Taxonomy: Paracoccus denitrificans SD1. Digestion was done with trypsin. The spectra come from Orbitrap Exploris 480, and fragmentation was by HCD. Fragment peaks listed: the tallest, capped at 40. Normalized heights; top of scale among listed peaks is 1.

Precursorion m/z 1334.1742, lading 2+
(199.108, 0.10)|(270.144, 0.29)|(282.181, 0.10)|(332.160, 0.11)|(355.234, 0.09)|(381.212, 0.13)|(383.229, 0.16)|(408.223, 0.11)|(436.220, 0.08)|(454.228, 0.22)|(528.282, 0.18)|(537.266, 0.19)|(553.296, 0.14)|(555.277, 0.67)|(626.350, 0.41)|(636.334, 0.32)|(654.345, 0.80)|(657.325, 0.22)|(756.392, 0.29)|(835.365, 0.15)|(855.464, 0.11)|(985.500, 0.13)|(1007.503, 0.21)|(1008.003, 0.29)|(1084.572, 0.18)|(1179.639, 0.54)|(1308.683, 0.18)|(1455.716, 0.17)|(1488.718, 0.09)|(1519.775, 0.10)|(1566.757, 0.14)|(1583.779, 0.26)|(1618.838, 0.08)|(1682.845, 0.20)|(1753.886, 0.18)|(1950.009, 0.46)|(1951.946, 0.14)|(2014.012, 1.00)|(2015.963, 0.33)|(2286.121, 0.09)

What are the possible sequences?
TPALGDVPYAVQM[Oxidation]EPNLVVEFYAK
Posterior probability: 99%

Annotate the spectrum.
b2 at 199.11; b3 at 270.14; internal PAL at 282.18; internal PYA at 332.16; a4 at 355.23; y3 at 381.21; b4 at 383.23; internal EPNL at 454.23; y4 at 528.28; b6-H2O at 537.27; internal PALGDV at 553.30; b6 at 555.28; a7 at 626.35; b7-H2O at 636.33; b7 at 654.35; y5 at 657.33; y6 at 756.39; y7 at 855.46; b10 at 985.50; y17^2+ at 1007.50; y17^2+ 13C at 1008.00; b11 at 1084.57; y10 at 1179.64; y11 at 1308.68; y12 at 1455.72; y13-CH4SO at 1519.78; y13-NH3 at 1566.76; y13 at 1583.78; y14-CH4SO at 1618.84; y14 at 1682.85; y15 at 1753.89; y17-CH4SO at 1950.01; y17 at 2014.01